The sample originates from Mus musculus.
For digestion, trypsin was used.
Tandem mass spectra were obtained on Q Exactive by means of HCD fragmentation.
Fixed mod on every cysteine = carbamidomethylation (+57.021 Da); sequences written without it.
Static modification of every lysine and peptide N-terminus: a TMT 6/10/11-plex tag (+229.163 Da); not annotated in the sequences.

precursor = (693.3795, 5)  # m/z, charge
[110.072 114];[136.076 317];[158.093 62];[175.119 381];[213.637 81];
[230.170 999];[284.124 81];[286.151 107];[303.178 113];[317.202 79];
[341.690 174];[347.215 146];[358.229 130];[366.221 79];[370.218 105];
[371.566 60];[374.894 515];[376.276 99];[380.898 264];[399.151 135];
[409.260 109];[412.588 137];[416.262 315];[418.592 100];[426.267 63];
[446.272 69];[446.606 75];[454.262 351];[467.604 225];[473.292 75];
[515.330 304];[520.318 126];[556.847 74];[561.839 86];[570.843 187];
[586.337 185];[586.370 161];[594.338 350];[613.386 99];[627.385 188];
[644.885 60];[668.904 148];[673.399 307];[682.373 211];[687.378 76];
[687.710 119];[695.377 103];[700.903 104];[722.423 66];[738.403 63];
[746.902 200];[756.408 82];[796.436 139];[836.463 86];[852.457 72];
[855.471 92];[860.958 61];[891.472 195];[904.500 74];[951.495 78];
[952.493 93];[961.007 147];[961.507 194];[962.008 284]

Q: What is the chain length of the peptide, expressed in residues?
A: Residue count: 24.

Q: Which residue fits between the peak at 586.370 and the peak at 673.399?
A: It works out to 87.029, which fits serine (S) (residue mass 87.032).

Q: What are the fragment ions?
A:
110.072 imm H
136.076 imm Y
158.093 y(1)-NH3
175.119 y(1)
230.170 intact tag
284.124 internal-PAD
286.151 y(2)-NH3
303.178 y(2)
317.202 b(1)
341.690 b(4)++
347.215 b(5)+++
380.898 b(6)+++
399.151 internal-PADD
416.262 y(3)
418.592 b(7)+++
426.267 a(2)
454.262 b(2)
467.604 b(8)+++
473.292 internal-DK
515.330 y(4)
520.318 b(5)++
561.839 b(6)-H2O++
570.843 b(6)++
586.370 y(5)
627.385 b(7)++
673.399 y(6)
682.373 b(4)
700.903 b(8)++
796.436 y(12)++
836.463 y(7)
951.495 y(8)
952.493 y(8) M+1

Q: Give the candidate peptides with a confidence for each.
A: SHIDKTLM[Oxidation]LNEDKPADDYSAVLQR
Assignment confidence: secure
Next best: n/a

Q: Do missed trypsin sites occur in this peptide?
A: Yes; the enzyme missed 1, after K5.

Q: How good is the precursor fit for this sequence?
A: Theoretical m/z = 693.3759, thus error = +5.1 ppm.

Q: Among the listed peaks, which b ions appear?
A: b1, b2, b4, b5, b6, b7 and b8.